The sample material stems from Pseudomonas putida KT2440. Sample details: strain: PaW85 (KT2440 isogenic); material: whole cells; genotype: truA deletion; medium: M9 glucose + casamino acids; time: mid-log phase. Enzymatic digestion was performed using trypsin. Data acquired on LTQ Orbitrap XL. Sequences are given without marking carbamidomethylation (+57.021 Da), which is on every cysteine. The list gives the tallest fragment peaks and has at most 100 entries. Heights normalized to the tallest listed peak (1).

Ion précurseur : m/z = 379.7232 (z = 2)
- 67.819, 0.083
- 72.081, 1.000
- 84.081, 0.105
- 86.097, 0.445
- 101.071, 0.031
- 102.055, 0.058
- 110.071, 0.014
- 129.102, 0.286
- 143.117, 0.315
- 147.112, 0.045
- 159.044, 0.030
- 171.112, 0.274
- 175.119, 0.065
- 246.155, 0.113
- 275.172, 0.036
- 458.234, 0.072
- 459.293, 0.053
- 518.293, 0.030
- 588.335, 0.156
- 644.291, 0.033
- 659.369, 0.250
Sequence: VAEALQK
ID confidence: probable, 95%
Precursor error: -2.0 ppm
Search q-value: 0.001
Taxon: Pseudomonas putida
Observed mass: 757.432 Da
Order taken from the database: A4-L5
Peak annotations:
* 72.08 = imm. V
* 84.08 = imm. K-NH3
* 86.10 = imm. L/I
* 101.07 = imm. Q
* 102.06 = imm. E
* 129.10 = y1-H2O
* 143.12 = a2
* 147.11 = y1
* 171.11 = b2
* 275.17 = y2
* 459.29 = y4
* 588.34 = y5
* 659.37 = y6